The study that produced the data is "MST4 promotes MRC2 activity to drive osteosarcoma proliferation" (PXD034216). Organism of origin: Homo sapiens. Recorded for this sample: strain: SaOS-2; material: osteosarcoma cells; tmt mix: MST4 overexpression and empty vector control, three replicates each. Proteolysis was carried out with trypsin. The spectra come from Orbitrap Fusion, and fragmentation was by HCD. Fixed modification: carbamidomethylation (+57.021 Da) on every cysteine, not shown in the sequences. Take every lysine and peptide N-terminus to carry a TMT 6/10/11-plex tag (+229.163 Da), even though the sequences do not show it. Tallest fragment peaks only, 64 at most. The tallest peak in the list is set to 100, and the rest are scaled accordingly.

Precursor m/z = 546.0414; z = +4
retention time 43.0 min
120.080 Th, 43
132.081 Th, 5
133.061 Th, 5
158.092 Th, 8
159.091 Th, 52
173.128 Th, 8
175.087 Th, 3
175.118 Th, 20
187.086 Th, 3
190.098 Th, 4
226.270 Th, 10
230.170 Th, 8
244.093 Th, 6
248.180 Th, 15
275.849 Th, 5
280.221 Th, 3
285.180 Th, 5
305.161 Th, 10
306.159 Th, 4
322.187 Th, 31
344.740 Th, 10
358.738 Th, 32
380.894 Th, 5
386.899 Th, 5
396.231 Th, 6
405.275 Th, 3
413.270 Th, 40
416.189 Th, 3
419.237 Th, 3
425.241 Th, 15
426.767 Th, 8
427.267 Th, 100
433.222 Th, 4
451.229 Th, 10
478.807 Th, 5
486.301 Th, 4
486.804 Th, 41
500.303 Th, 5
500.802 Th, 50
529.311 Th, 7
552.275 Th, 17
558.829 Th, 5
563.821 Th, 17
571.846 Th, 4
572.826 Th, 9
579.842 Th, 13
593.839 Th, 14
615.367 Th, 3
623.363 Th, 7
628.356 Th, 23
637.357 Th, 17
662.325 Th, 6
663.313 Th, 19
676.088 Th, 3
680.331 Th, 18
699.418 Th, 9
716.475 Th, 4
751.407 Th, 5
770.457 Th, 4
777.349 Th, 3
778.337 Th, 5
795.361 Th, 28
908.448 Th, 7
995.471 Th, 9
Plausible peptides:
1. KEHFWSIDQTEFR [near certain]
Error: -2.5 ppm
Intensity explained: 68%
Bond coverage: 11 of 12
Peak annotations:
120.080 Th, 43 "F immonium"
132.081 Th, 5 "unknown"
133.061 Th, 5 "unknown"
158.092 Th, 8 "y1-NH3"
159.091 Th, 52 "W immonium"
173.128 Th, 8 "unknown"
175.087 Th, 3 "unknown"
175.118 Th, 20 "y1"
187.086 Th, 3 "unknown"
190.098 Th, 4 "unknown"
226.270 Th, 10 "unknown"
230.170 Th, 8 "cleaved tag"
244.093 Th, 6 "DQ internal"
248.180 Th, 15 "unknown"
275.849 Th, 5 "unknown"
280.221 Th, 3 "unknown"
285.180 Th, 5 "b3(3+)"
305.161 Th, 10 "y2-NH3"
306.159 Th, 4 "unknown"
322.187 Th, 31 "y2"
344.740 Th, 10 "unknown"
358.738 Th, 32 "b2(2+)"
380.894 Th, 5 "unknown"
386.899 Th, 5 "unknown"
396.231 Th, 6 "b5(3+)"
405.275 Th, 3 "unknown"
413.270 Th, 40 "unknown"
416.189 Th, 3 "unknown"
419.237 Th, 3 "unknown"
425.241 Th, 15 "b6(3+)"
426.767 Th, 8 "unknown"
427.267 Th, 100 "b3(2+)"
433.222 Th, 4 "y3-H2O"
451.229 Th, 10 "y3"
478.807 Th, 5 "unknown"
486.301 Th, 4 "unknown"
486.804 Th, 41 "unknown"
500.303 Th, 5 "unknown"
500.802 Th, 50 "b4(2+)"
529.311 Th, 7 "unknown"
552.275 Th, 17 "y4"
558.829 Th, 5 "unknown"
563.821 Th, 17 "unknown"
571.846 Th, 4 "unknown"
572.826 Th, 9 "unknown"
579.842 Th, 13 "unknown"
593.839 Th, 14 "b5(2+)"
615.367 Th, 3 "unknown"
623.363 Th, 7 "unknown"
628.356 Th, 23 "b6-H2O(2+)"
637.357 Th, 17 "b6(2+)"
662.325 Th, 6 "y5-H2O"
663.313 Th, 19 "y5-NH3"
676.088 Th, 3 "unknown"
680.331 Th, 18 "y5"
699.418 Th, 9 "unknown"
716.475 Th, 4 "b2"
751.407 Th, 5 "b8(2+)"
770.457 Th, 4 "unknown"
777.349 Th, 3 "y6-H2O"
778.337 Th, 5 "y6-NH3"
795.361 Th, 28 "y6"
908.448 Th, 7 "y7"
995.471 Th, 9 "y8"